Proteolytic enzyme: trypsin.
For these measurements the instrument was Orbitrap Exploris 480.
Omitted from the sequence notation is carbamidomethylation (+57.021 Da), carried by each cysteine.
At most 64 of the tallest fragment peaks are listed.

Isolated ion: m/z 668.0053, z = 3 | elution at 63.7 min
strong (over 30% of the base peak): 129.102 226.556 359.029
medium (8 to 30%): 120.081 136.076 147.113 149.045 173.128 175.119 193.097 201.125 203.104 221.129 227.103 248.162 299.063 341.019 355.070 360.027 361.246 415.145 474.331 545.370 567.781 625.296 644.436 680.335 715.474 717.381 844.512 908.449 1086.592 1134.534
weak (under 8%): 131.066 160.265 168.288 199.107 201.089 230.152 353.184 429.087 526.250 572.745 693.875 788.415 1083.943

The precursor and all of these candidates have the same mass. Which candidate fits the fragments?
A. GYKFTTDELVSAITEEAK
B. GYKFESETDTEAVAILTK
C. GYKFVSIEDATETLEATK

Candidate B. Per candidate, the matched b and y ions number 1 for A, 9 for B and 2 for C.

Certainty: 0.99
Annotation: 147.113: y1; 248.162: y2; 361.246: y3; 474.331: y4; 545.370: y5; 644.436: y6; 715.474: y7; 844.512: y8; 625.296: b5; 129.102: y1-H2O; 230.152: y2-H2O; 193.097: a2; 120.081: immonium F; 136.076: immonium Y